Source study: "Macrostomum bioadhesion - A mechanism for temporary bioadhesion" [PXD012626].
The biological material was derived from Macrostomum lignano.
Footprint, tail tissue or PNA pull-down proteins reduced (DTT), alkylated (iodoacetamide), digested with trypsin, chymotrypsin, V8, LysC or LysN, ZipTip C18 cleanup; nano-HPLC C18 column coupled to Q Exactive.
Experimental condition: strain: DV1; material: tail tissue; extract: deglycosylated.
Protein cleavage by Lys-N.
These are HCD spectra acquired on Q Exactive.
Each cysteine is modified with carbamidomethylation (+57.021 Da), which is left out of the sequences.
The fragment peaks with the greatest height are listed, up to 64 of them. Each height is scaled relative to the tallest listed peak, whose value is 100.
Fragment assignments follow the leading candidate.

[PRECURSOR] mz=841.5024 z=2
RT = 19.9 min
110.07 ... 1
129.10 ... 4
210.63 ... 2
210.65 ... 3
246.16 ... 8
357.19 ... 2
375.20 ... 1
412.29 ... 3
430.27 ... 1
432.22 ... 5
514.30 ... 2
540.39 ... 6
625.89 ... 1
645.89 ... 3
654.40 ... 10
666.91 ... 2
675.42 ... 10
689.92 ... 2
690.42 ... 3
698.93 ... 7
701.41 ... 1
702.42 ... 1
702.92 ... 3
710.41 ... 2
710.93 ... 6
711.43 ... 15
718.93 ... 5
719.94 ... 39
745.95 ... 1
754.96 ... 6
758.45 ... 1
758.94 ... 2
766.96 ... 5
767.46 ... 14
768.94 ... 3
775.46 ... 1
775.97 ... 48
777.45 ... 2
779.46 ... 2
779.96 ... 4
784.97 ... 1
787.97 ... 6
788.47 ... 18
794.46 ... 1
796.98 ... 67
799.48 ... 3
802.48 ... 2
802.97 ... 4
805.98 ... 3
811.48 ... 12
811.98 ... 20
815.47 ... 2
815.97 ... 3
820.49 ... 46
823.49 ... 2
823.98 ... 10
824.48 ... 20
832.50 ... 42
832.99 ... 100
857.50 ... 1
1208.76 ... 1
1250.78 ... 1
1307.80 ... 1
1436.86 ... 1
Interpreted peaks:
- y2, 246.16
- y3-H2O, 357.19
- y3, 375.20
- y4, 432.22
- b10^2, 625.89
- b11-NH3^2, 645.89
- b11^2, 654.40
- y6, 701.41
- b12-NH3^2, 710.41
- y12-H2O^2, 710.93
- y12-NH3^2, 711.43
- b12^2, 718.93
- y12^2, 719.94
- y13-NH3^2, 768.94
- y13^2, 777.45
- b13-H2O^2, 787.97
- b13-NH3^2, 788.47
- b13^2, 796.98
- prec-H2O^2, 832.50
- prec-NH3^2, 832.99
- y7, 857.50
- b10, 1250.78
- b11, 1307.80
- b12, 1436.86
Sequence: KDIQLARRIRGERA
P(correct): 99%
Modifications: none; Elemental formula: C70H128N28O20; Precursor mass error: +2.5 ppm; Share of listed intensity explained: 56%; Backbone bonds with an ion: 8 of 13; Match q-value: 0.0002; Neutral mass: 1680.990 Da